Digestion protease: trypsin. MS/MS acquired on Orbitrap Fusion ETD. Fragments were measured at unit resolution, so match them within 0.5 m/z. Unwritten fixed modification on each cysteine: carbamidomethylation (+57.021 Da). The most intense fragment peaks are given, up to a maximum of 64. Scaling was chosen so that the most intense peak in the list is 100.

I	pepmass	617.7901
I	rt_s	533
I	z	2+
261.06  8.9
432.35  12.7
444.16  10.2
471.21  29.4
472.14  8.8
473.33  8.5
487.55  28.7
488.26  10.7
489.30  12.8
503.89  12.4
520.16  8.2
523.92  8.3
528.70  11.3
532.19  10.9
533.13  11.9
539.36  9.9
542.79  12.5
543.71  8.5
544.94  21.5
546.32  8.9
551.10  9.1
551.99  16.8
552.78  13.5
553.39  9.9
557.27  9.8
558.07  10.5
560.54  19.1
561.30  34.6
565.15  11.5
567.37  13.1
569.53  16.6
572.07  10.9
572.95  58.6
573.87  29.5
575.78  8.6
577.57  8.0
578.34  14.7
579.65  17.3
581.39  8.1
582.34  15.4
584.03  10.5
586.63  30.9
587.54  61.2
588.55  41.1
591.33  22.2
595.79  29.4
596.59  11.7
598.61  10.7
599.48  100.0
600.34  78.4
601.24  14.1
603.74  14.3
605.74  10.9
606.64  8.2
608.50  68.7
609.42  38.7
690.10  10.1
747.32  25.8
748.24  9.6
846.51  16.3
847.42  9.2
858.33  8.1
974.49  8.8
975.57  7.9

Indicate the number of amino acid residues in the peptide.
The peptide is 10 residues long.

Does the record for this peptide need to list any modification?
No modification to report.

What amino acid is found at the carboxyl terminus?
Arginine, i.e. R.

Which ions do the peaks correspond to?
432.35 y3 +EKR, 561.30 y4 +E, 747.32 y6 +GE, 974.49 y8 +VQ, 261.06 b2 +ME, 488.26 b4 +VQ, 471.21 b4-17, 608.50 precursor-18^2, 472.14 b4-17+i, 748.24 y6+i

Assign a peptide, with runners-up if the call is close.
MEVQGEEEKR
Certainty: confident, 99%

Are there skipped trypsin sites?
Uncut after K9; total 1.

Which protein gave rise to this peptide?
Peroxisomal membrane protein PEX14 (Pex14, Q9R0A0), residues 311 to 320.